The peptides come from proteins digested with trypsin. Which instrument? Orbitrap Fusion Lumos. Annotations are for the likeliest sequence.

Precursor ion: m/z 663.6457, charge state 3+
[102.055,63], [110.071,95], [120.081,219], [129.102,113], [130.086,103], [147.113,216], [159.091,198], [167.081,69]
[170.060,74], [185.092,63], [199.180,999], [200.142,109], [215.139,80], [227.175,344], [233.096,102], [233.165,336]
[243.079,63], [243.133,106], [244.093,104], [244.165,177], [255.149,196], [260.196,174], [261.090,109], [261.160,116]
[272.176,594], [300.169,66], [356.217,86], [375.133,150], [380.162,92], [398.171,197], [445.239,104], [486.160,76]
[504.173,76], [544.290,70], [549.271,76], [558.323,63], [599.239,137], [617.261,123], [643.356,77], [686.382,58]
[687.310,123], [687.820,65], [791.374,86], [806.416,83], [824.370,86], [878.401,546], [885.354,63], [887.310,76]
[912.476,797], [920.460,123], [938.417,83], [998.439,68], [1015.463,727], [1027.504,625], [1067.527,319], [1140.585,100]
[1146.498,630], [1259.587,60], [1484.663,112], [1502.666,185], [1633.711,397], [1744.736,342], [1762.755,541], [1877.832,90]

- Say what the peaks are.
  102.055  immonium E
110.071  immonium H
129.102  y1-H2O
130.086  y1-NH3
147.113  y1
199.180  a2
215.139  LE-CO internal
227.175  b2
233.096  EM-CO internal
243.079  EM-H2O internal
243.133  LE internal
244.093  EN internal
260.196  y2
261.090  EM internal
356.217  b3
375.133  MEN internal
504.173  EMEN internal
549.271  y4
791.374  y6
878.401  y7
938.417  y15²⁺
998.439  y8-NH3
1015.463  y8
1146.498  y9
1259.587  y10
1484.663  y12-H2O
1502.666  y12
1633.711  y13
1744.736  y14-H2O
1762.755  y14

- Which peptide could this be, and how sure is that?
  LLEMENIMHSQNC[Carbamidomethyl]EIK
Chance of being right: 0.99
Further peaks fit a co-eluting peptide: WIDPEQLSNPK [z=2] - y2 244.165, b2 300.169, y4 445.239, y5 558.323, y6 686.382, y8 912.476, y9 1027.504, y10 1140.585